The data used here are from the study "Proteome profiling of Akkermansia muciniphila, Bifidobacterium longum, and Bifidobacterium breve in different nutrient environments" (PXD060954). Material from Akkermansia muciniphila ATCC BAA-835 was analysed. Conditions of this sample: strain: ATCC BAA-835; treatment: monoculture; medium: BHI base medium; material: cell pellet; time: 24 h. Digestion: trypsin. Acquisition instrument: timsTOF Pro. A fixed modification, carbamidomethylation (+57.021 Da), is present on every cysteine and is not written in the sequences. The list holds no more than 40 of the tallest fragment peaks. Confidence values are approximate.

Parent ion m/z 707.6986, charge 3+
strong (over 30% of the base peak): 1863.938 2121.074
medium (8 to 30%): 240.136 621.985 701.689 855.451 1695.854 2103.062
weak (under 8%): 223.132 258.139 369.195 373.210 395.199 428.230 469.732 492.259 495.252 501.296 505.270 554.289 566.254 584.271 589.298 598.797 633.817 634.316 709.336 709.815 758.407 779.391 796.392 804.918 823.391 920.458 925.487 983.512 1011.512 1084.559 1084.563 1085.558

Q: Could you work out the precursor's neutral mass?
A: 2120.074 Da, where the mass equals 3 times (m/z − 1.00728).

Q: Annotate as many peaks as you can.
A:
y3: 373.210
y4: 501.296
y6: 758.407
y7: 855.451
y7²⁺: 428.230
y9: 983.512
y9²⁺: 492.259
y10: 1084.563
y16²⁺: 804.918
y17: 1695.854
y19: 1863.938
y19³⁺: 621.985
b10²⁺: 469.732
b14²⁺: 633.817
y16-NH3²⁺: 796.392
b2-H2O: 240.136
b5-H2O: 495.252
b9-H2O: 823.391
b10-H2O: 920.458
b13-H2O²⁺: 589.298
precursor-H2O³⁺: 701.689
precursor: 2121.074
b14²⁺ 13C: 634.316
y10 13C: 1085.558

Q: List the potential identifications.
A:
  EKPASGPSSPVTGAPEQKPEK: 0.99